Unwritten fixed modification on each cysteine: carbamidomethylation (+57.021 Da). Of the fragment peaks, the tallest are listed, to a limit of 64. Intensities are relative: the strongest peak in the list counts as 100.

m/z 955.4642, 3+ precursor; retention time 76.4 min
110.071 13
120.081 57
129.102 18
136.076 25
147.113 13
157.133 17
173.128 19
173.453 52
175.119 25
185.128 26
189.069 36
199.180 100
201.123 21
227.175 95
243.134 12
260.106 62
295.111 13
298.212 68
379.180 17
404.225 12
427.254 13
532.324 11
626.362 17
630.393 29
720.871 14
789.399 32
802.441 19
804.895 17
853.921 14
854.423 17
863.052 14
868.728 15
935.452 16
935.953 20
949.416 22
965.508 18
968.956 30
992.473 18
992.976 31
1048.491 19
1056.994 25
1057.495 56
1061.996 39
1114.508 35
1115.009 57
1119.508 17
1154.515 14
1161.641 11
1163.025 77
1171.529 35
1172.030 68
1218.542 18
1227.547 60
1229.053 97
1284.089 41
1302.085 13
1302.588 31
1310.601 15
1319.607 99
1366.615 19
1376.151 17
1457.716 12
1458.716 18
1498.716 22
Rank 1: ILALESDWSVDHGP[Oxidation]YSEFGDLLTQR
How sure: 30%
Close rivals: ILALESDWSVDH[Oxidation]GPYSEFGDLLTQR, 15%
Measured neutral mass: 2863.371 Da
Peak annotations (first sequence): y(1) at 175.12; y(3) at 404.23; y(5) at 630.39; y(7) at 802.44; y(13) at 1498.72; y(17)++ at 968.96; y(18)++ at 1062.00; y(19)++ at 1119.51; y(20)++ at 1163.03; y(21)++ at 1227.55; y(22)++ at 1284.09; y(23)++ at 1319.61; y(24)++ at 1376.15; b(2) at 227.18; b(3) at 298.21; y(20)-NH3++ at 1154.52; y(21)-H2O++ at 1218.54; y(23)-H2O++ at 1310.60; a(2) at 199.18; LA-CO internal at 157.13; LA internal at 185.13; LE internal at 243.13; LALE internal at 427.25; imm(H) at 110.07; imm(F) at 120.08; imm(Y) at 136.08

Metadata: Species in the dataset: Sulfurospirillum multivorans and Sulfurospirillum cavolei NBRC 109482. Conditions of this sample: material: cells; extract: crude extract, short SDS gel cleanup. Cleavage enzyme: trypsin. The instrument in this experiment was Orbitrap Fusion; ions were fragmented by HCD.